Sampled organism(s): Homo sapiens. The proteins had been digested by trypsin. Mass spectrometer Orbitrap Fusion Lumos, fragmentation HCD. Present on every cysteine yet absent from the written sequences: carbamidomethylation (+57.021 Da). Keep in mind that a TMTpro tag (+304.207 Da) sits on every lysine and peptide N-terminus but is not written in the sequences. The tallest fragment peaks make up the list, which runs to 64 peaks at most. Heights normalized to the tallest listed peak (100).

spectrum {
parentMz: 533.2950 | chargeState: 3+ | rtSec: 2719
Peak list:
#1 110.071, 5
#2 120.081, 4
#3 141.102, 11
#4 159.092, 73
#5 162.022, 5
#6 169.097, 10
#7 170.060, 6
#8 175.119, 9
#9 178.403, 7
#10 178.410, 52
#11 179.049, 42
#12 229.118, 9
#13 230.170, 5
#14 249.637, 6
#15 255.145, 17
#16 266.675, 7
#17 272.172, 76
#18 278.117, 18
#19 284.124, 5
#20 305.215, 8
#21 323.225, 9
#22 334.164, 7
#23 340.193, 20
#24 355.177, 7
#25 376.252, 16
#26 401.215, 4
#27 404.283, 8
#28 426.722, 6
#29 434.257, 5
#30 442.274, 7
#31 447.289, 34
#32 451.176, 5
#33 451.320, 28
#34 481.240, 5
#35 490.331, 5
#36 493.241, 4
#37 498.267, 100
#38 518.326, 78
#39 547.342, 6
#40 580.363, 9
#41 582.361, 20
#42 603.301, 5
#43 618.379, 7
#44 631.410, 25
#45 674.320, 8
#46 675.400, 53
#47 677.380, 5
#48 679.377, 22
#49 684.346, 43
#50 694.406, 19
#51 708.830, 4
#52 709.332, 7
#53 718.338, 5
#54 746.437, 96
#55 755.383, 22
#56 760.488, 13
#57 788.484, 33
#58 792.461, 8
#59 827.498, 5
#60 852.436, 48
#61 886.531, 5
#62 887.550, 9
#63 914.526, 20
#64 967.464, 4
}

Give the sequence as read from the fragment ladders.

From precursor m/z 533.2950 and charge 3+, the neutral mass comes to 1596.863 Da.

From a start of water plus a proton (19.018), the y ions read from the C-terminal end:
y1 175.119: +156.101 = R
y2 272.172: +97.053 = P
y3 401.215: +129.043 = E
y4 498.267: +97.052 = P
y5 684.346: +186.079 = W
y6 755.383: +71.037 = A
y7 852.436: +97.053 = P
y8 967.464: +115.028 = D
Gap between the last y ion and the whole peptide (MH+): 630.41 = a gap of unknown composition

b series (read from the N-terminus; start 1.007, a proton):
b1 376.252: +375.245 = A with the terminal +304.21
b2 447.289: +71.037 = A
b3 518.326: +71.037 = A
b4 631.410: +113.084 = L/I
b5 746.437: +115.027 = D
b7 914.526: +168.089 = a gap, perhaps A + P

The peptide that matches is AAALDPAWPEPR, with a calculated mass of 1596.858 Da. The ladders do not distinguish L from I.

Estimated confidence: firm
Peak assignments:
internal PA-CO	141.10
W immonium	159.09
internal PA	169.10
y1	175.12
internal LD	229.12
y4++	249.64
y2-NH3	255.15
y2	272.17
internal DPA	284.12
cleaved tag	305.22
y5-NH3++	334.16
internal PAW	355.18
b1	376.25
y3	401.22
y7++	426.72
b2	447.29
y4-NH3	481.24
a3	490.33
y4	498.27
b3	518.33
y11-NH3++	603.30
b4	631.41
y5	684.35
b5	746.44
y6	755.38
y7	852.44
a7	886.53
b7	914.53
y8	967.46